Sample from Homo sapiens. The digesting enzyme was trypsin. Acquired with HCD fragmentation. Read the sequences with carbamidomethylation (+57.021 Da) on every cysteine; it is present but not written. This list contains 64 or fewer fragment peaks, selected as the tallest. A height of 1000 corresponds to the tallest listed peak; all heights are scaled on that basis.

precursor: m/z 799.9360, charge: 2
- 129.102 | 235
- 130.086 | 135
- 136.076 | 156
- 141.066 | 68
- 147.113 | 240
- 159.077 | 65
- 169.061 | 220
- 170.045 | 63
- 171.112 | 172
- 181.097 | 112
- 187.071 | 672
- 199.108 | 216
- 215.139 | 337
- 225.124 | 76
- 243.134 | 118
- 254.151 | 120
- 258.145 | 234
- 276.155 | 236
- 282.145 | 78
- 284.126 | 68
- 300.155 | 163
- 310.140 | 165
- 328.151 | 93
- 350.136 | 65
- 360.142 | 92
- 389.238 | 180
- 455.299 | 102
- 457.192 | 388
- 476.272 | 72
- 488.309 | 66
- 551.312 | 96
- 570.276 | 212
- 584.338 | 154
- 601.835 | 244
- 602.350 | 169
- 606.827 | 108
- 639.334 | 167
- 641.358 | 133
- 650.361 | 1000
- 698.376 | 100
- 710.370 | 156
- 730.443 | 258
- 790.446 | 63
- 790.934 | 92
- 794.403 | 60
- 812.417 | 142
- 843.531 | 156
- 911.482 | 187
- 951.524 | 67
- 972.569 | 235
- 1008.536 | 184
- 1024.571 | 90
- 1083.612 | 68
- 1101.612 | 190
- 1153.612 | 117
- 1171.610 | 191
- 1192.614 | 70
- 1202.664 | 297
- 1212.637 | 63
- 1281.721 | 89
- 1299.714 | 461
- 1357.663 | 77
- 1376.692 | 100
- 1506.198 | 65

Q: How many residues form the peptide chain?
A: It has 14 residues.

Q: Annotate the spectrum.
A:
| m/z | ion |
|---|---|
| 147.11 | y1 +K |
| 276.16 | y2 +E |
| 389.24 | y3 +L |
| 488.31 | y4 +V |
| 602.35 | y5 +N |
| 730.44 | y6 +K |
| 843.53 | y7 +I |
| 972.57 | y8 +E |
| 1101.61 | y9 +E |
| 551.31 | y9²⁺ |
| 1202.66 | y10 +T |
| 601.84 | y10²⁺ |
| 1299.71 | y11 +P |
| 650.36 | y11²⁺ |
| 187.07 | b2 +EG |
| 300.16 | b3 +L |
| 129.10 | y1-H2O |
| 130.09 | y1-NH3 |
| 258.15 | y2-H2O |
| 584.34 | y5-H2O |
| 1083.61 | y9-H2O |
| 641.36 | y11-H2O²⁺ |
| 169.06 | b2-H2O |
| 282.15 | b3-H2O |
| 1192.61 | b11-H2O |
| 159.08 | a2 |
| 790.93 | precursor-H2O²⁺ |
| 171.11 | internal-GL |
| 181.10 | internal-PT-H2O |
| 199.11 | internal-PT |
| 215.14 | internal-EI-CO |
| 225.12 | internal-EI-H2O |
| 243.13 | internal-EI |
| 310.14 | internal-PTE-H2O |
| 328.15 | internal-PTE |
| 360.14 | internal-TEE |
| 455.30 | internal-IKNV |
| 457.19 | internal-PTEE |
| 570.28 | internal-PTEEI |
| 698.38 | internal-PTEEIK |

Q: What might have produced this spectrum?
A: EGLPTEEIKNVLEK
Posterior probability: 99%
Competing matches: none in contention

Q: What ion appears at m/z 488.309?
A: The signal at m/z 488.309 corresponds to y4, namely the last 4 residues (VLEK), charge 1+.

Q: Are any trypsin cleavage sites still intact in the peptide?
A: 1 (after K9).